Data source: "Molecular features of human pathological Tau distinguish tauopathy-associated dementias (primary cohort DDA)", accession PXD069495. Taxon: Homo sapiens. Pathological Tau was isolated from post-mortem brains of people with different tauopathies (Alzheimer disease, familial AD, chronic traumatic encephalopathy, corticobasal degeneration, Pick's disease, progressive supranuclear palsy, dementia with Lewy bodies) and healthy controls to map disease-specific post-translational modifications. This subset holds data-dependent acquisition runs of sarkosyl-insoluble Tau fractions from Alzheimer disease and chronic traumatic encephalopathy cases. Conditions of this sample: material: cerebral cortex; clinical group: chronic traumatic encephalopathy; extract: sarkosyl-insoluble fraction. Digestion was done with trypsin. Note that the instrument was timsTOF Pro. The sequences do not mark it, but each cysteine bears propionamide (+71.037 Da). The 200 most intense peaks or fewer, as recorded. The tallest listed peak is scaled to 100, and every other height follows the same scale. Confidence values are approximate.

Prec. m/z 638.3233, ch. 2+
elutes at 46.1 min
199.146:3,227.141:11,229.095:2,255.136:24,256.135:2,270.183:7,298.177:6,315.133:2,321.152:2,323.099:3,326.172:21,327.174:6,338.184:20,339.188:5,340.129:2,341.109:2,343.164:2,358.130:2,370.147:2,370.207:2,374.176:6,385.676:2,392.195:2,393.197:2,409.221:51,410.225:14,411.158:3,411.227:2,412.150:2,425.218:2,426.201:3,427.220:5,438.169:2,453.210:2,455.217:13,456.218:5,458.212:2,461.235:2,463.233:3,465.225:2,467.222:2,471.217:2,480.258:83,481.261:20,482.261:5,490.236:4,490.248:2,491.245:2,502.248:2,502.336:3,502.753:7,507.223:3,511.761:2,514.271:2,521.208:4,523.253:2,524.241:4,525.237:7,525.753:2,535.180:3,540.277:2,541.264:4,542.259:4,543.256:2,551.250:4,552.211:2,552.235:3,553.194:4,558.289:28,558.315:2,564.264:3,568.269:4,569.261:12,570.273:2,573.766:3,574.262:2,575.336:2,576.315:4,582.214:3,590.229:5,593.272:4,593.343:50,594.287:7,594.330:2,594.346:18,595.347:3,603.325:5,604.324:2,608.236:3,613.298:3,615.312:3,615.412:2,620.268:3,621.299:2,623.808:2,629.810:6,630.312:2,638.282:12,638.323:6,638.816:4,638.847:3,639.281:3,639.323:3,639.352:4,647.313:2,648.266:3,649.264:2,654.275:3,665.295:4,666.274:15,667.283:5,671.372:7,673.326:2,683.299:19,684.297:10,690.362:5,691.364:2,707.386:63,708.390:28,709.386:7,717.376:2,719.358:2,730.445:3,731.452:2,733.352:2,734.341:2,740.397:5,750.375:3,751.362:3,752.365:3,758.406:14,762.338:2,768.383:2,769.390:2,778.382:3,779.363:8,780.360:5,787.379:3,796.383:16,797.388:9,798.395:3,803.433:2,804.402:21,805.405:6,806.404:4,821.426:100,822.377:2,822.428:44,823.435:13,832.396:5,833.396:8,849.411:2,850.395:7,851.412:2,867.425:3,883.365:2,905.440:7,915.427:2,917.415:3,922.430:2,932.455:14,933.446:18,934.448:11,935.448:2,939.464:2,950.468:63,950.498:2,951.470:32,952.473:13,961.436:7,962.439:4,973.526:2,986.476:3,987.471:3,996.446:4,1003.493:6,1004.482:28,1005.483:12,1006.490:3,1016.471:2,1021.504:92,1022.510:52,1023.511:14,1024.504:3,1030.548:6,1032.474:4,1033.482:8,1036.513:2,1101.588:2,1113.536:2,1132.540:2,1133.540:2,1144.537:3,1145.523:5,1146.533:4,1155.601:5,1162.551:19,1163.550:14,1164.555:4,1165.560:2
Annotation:
  321.152 y2-NH3
  338.184 y2
  339.188 y2 iso1
  392.195 y3-NH3
  409.221 y3
  410.225 y3 iso1
  411.227 y3 iso2
  425.218 b7-H2O^2
  463.233 y4-NH3
  480.258 y4
  481.261 y4 iso1
  482.261 y4 iso2
  542.259 b9-H2O^2
  576.315 y5-NH3
  593.343 y5
  594.346 y5 iso1
  595.347 y5 iso2
  629.810 p-NH3^2
  630.312 p-NH3^2 iso1
  638.323 p^2
  665.295 b5-H2O
  666.274 b5-NH3
  667.283 b5-NH3 iso1
  683.299 b5
  684.297 b5 iso1
  778.382 b6-H2O
  779.363 b6-NH3
  780.360 b6-NH3 iso1
  796.383 b6
  797.388 b6 iso1
  798.395 b6 iso2
  849.411 b7-H2O
  850.395 b7-NH3
  867.425 b7
  1101.588 y9
Sequence: CRSHQLAAYR
Probability correct: 0.55
Neutral mass: 1274.632 Da